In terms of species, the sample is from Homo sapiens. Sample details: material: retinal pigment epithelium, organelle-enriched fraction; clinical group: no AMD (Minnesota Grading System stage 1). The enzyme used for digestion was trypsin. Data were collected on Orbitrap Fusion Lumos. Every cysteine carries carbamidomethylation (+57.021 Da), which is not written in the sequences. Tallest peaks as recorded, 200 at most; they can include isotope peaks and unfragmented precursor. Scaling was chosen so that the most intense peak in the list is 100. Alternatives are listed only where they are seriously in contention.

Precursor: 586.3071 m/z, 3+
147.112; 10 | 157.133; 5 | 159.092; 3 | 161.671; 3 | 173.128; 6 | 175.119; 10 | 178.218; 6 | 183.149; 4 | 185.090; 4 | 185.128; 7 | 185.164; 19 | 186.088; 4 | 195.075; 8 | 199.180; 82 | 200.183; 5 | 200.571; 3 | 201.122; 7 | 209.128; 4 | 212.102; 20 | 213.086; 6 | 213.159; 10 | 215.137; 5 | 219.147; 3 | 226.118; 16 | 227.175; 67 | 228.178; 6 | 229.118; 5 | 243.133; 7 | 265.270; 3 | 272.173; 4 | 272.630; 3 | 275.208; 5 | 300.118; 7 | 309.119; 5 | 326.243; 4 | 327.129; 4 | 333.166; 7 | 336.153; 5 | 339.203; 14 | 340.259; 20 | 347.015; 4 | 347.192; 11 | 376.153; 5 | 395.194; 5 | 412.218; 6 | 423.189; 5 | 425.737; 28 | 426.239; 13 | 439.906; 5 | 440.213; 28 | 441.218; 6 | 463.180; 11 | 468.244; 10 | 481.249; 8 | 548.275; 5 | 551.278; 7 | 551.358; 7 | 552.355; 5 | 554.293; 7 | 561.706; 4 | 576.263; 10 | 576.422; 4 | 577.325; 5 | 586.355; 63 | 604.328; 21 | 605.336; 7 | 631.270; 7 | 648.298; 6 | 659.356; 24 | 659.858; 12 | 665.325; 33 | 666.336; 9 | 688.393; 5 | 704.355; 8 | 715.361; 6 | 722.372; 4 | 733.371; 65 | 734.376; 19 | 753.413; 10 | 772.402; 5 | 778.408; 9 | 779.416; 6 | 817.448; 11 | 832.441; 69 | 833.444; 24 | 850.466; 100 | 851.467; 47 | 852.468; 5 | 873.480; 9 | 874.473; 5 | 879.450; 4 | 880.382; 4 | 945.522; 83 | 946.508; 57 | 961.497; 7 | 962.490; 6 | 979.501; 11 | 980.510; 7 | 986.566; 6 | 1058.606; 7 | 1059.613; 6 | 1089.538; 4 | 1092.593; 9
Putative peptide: NPDIPQLEPSDYLKK, 99%
Modified residues: none; Molecular formula: C79H125N19O26; Error: -2.8 ppm; Bonds covered: 10 of 14; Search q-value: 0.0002; Protein: Peroxisomal bifunctional enzyme (EHHADH, Q08426); Protein's organism: Homo sapiens; Peptide ends: one end was not made by the enzyme; Stretches of unproven order: N1-P2, P5-Q6, S10-D11, Y12-L13
Peaks accounted for: [(147.11, "y1"), (195.08, "b2-NH3"), (212.10, "b2"), (275.21, "y2"), (300.12, "internal PSD"), (309.12, "b3-H2O"), (327.13, "b3"), (339.20, "internal IPQ"), (412.22, "a4"), (423.19, "b4-NH3"), (425.74, "y7++"), (426.24, "y7++ isotope"), (440.21, "b4"), (441.22, "b4 isotope"), (463.18, "internal PSDY"), (468.24, "internal PQLE"), (481.25, "y8-H2O++"), (551.28, "internal PDIPQ"), (551.36, "y4"), (576.26, "internal PSDYL"), (648.30, "b6-NH3"), (659.36, "y11++"), (659.86, "y11++ isotope"), (665.33, "b6"), (704.36, "internal PSDYLK"), (753.41, "y6"), (778.41, "b7"), (779.42, "b7 isotope"), (850.47, "y7"), (851.47, "y7 isotope"), (852.47, "y7 2nd isotope"), (961.50, "y8-H2O"), (979.50, "y8"), (980.51, "y8 isotope"), (1092.59, "y9")]